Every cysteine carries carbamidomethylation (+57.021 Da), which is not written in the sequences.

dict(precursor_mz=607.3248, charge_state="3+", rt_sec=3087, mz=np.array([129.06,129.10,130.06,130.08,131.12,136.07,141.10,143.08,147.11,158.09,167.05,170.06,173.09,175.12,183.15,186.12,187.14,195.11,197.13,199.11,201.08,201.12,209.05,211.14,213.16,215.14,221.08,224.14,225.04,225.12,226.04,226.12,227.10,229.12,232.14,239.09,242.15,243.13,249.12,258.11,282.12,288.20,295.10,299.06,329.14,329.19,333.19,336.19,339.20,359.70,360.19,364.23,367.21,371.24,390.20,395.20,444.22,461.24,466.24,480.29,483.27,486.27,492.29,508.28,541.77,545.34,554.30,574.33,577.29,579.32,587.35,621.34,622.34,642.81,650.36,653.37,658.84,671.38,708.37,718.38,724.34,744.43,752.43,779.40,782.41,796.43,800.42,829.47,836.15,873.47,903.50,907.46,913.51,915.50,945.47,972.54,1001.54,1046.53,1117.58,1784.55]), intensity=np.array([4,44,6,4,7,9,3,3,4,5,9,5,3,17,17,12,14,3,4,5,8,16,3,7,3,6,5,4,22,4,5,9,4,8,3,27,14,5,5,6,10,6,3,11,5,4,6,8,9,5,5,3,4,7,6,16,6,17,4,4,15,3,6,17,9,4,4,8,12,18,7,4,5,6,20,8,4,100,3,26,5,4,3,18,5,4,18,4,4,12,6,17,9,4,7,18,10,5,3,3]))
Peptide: SGHLLAAEQLEPIQSAR
Chance of being right: 0.99
Competing matches: -
Modifications: none
Formula: C78H130N24O26
Precursor error: -3.4 ppm
Bond coverage: 13 of 16
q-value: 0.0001
Protein match: YCII-related domain-containing protein (NITMOv2_0940, A0A0K2G928)
Location: 81-97
Fragment ions: 175.12: y1; 333.19: y3; 461.24: y4; 574.33: y5; 671.38: y6; 336.19: y6 2+; 800.42: y7; 913.51: y8; 282.12: b3; 395.20: b4; 508.28: b5; 579.32: b6; 650.36: b7; 779.40: b8; 390.20: b8 2+; 907.46: b9; 158.09: y1-NH3; 444.22: y4-NH3; 653.37: y6-H2O; 782.41: y7-H2O; 577.29: y10-NH3 2+; 367.21: a4; 480.29: a5; 329.14: internal AEQ; 339.20: internal PIQ; 364.23: internal HLL
Further peaks fit a co-eluting peptide: VEPGRPDVPPEHAMYVVAPGPGR [z=4] - 229.12: b2; 232.14: y2; 483.27: y5; 554.30: y6; 752.43: y8; 915.50: y9; 1117.58: y11

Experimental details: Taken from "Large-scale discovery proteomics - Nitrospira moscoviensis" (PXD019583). This one is from Nitrospira moscoviensis. Sample conditions: run type: fraction series; strain: M-1; genome: NZ_CP011801.1; material: cells; medium: NOB mineral salts medium with nitrite; setting: membrane bioreactor, steady state; extract: soluble protein fraction, high pH reversed-phase fractionated; fraction: high pH fraction 4. enzyme=trypsin. Analysis was carried out on Q Exactive.